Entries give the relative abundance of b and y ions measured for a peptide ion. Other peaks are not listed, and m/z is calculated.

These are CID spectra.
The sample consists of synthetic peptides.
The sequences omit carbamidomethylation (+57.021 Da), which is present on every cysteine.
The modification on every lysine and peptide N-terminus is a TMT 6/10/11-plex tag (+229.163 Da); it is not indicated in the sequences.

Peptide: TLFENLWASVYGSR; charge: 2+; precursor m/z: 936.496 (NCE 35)
1) m=319.172;h=4 "y3"
2) m=331.218;h=27 "b1"
3) m=444.302;h=40 "b2"
4) m=482.236;h=17 "y4"
5) m=519.772;h=1 "y9^2"
6) m=581.304;h=10 "y5"
7) m=591.370;h=42 "b3"
8) m=668.336;h=34 "y6"
9) m=720.413;h=67 "b4"
10) m=739.373;h=55 "y7"
11) m=834.456;h=82 "b5"
12) m=925.453;h=34 "y8"
13) m=947.540;h=92 "b6"
14) m=1038.537;h=40 "y9"
15) m=1133.619;h=46 "b7"
16) m=1152.580;h=100 "y10"
17) m=1204.656;h=50 "b8"
18) m=1281.622;h=73 "y11"
19) m=1291.688;h=21 "b9"
20) m=1390.757;h=6 "b10"
21) m=1428.691;h=89 "y12"
22) m=1541.775;h=65 "y13"
23) m=1553.820;h=12 "b11"
24) m=1610.842;h=4 "b12"
25) m=1697.874;h=12 "b13"

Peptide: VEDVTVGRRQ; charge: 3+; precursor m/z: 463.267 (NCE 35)
1) m=147.076;h=1 "y1"
2) m=230.143;h=1 "y3^2"
3) m=308.188;h=1 "y5^2"
4) m=329.239;h=2 "b1"
5) m=358.712;h=1 "y6^2"
6) m=408.246;h=100 "y7^2"
7) m=458.281;h=8 "b2"
8) m=530.281;h=1 "y9^2"
9) m=543.311;h=2 "b8^2"
10) m=573.308;h=77 "b3"
11) m=615.369;h=7 "y5"
12) m=621.362;h=10 "b9^2"
13) m=672.377;h=6 "b4"
14) m=773.424;h=4 "b5"

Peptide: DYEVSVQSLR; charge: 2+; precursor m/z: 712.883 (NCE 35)
1) m=288.203;h=3 "y2"
2) m=345.197;h=49 "b1"
3) m=375.235;h=6 "y3"
4) m=503.294;h=8 "y4"
5) m=508.260;h=21 "b2"
6) m=602.362;h=17 "y5"
7) m=637.303;h=100 "b3"
8) m=689.394;h=57 "y6"
9) m=736.371;h=44 "b4"
10) m=788.462;h=77 "y7"
11) m=823.404;h=47 "b5"
12) m=917.505;h=31 "y8"
13) m=922.472;h=36 "b6"
14) m=1050.531;h=40 "b7"
15) m=1080.568;h=81 "y9"
16) m=1137.562;h=21 "b8"
17) m=1250.647;h=12 "b9"

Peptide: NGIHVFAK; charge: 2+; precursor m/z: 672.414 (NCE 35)
1) m=326.192;h=2 "b4^2"
2) m=344.213;h=12 "b1"
3) m=375.727;h=3 "b5^2"
4) m=376.276;h=27 "y1"
5) m=401.235;h=28 "b2"
6) m=415.758;h=3 "y5^2"
7) m=447.313;h=29 "y2"
8) m=472.300;h=1 "y6^2"
9) m=484.779;h=1 "b7^2"
10) m=500.811;h=2 "y7^2"
11) m=514.319;h=55 "b3"
12) m=594.381;h=100 "y3"
13) m=651.378;h=49 "b4"
14) m=693.450;h=43 "y4"
15) m=750.446;h=40 "b5"
16) m=830.509;h=71 "y5"
17) m=897.514;h=19 "b6"
18) m=943.593;h=9 "y6"
19) m=968.552;h=18 "b7"
20) m=1000.614;h=10 "y7"

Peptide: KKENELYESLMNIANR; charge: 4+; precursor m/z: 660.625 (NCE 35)
1) m=289.162;h=3 "y2"
2) m=294.218;h=2 "b1^2"
3) m=358.581;h=3 "b3^3"
4) m=359.687;h=2 "y6^2"
5) m=360.199;h=17 "y3"
6) m=396.595;h=2 "b4^3"
7) m=416.229;h=2 "y7^2"
8) m=439.610;h=14 "b5^3"
9) m=459.745;h=1 "y8^2"
10) m=472.847;h=2 "b2^2"
11) m=473.283;h=13 "y4"
12) m=477.304;h=32 "b6^3"
13) m=524.266;h=2 "y9^2"
14) m=531.659;h=27 "b7^3"
15) m=537.368;h=4 "b3^2"
16) m=574.673;h=26 "b8^3"
17) m=587.326;h=41 "y5"
18) m=594.389;h=10 "b4^2"
19) m=603.684;h=100 "b9^3"
20) m=605.798;h=6 "y10^2"
21) m=641.378;h=25 "b10^3"
22) m=685.024;h=19 "y15^3"
23) m=715.453;h=17 "b6^2"
24) m=718.366;h=43 "y6"
25) m=723.073;h=19 "b12^3"
26) m=760.767;h=13 "b13^3"
27) m=784.446;h=8 "b14^3"
28) m=796.984;h=15 "b7^2"
29) m=822.461;h=6 "b15^3"
30) m=831.451;h=11 "y7"
31) m=848.404;h=2 "y14^2"
32) m=861.506;h=18 "b8^2"
33) m=905.022;h=31 "b9^2"
34) m=918.483;h=13 "y8"
35) m=961.564;h=24 "b10^2"
36) m=1027.033;h=6 "y15^2"
37) m=1047.525;h=5 "y9"
38) m=1084.105;h=9 "b12^2"
39) m=1210.589;h=2 "y10"